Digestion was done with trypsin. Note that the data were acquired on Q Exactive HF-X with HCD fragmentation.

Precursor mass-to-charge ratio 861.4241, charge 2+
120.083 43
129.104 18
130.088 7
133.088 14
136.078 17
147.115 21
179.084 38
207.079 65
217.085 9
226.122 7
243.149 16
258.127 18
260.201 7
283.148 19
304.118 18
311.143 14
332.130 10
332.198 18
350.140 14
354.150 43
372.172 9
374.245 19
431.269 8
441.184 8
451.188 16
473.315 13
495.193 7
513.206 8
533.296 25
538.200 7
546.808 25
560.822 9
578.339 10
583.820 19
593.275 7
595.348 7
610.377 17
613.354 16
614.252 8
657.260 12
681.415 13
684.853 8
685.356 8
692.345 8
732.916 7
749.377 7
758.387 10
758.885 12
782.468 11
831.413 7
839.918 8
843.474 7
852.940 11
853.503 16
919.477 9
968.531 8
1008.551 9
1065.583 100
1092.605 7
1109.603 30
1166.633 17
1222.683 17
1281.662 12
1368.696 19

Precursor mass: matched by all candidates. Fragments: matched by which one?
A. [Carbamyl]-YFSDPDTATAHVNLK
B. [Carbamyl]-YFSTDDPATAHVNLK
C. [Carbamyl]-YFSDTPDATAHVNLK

Option C: [Carbamyl]-YFSDTPDATAHVNLK.

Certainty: 0.90
Assignments: 1065.58: y10 | 207.08: b1 | 120.08: F immonium | 354.15: b2 | 179.08: a1 | 533.30: y10++ | 147.12: y1 | 1368.70: y13 | 374.25: y3 | 583.82: y11++ | 304.12: internal SDT | 129.10: y1-H2O | 610.38: y5 | 1166.63: y11 | 136.08: Y immonium | 853.50: y8 | 451.19: internal FSDT | 350.14: internal FSD | 681.42: y6 | 473.32: y4 | 657.26: b5 | 758.89: y14++ isotope | 1281.66: y12 | 782.47: y7 | 332.13: internal FSD-H2O | 758.39: y14++ | 217.09: internal DT | 441.18: b3 | 968.53: y9 | 685.36: y13++ isotope | 684.85: y13++ | 538.20: b4-H2O | 130.09: y1-NH3 | 593.28: internal PDATAH | 260.20: y2 | 749.38: y14-H2O++